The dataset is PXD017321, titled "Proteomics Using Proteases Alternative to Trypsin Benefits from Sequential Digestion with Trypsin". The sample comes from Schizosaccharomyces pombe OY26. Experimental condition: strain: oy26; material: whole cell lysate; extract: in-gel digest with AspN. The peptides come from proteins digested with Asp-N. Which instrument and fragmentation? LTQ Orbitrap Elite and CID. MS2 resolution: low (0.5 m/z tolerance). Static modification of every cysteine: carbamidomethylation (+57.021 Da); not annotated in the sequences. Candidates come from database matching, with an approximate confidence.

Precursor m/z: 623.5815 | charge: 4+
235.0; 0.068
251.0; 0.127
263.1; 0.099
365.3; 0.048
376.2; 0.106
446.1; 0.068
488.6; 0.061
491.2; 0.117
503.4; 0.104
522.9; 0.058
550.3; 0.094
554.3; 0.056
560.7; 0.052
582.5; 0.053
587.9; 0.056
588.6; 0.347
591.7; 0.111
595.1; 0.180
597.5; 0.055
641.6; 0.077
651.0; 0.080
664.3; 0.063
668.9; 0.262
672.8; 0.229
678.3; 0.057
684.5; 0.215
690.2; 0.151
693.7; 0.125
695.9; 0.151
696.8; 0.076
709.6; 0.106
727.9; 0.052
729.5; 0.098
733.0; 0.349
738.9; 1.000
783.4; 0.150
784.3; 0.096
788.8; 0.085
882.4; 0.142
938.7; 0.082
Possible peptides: {"DYYQRSLTEHRTPDILSRLK": 0.99}
Modified residues: none
Formula: C109H175N33O34
Calculated mass: 2490.2979 Da
Matched intensity: 55%
Cleavages seen: 8 of 19
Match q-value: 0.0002
Organism: Schizosaccharomyces pombe
Annotated peaks:
* 503.4 = y4
* 729.5 = y6
* 365.3 = y6++
* 668.9 = y11++
* 446.1 = y11+++
* 733.0 = y12++
* 783.4 = y13++
* 522.9 = y13+++
* 641.6 = y16+++
* 550.3 = b13+++
* 882.4 = b14++
* 588.6 = b14+++
* 938.7 = b15++
* 251.0 = a2
* 738.9 = y18+++ or b18-H2O+++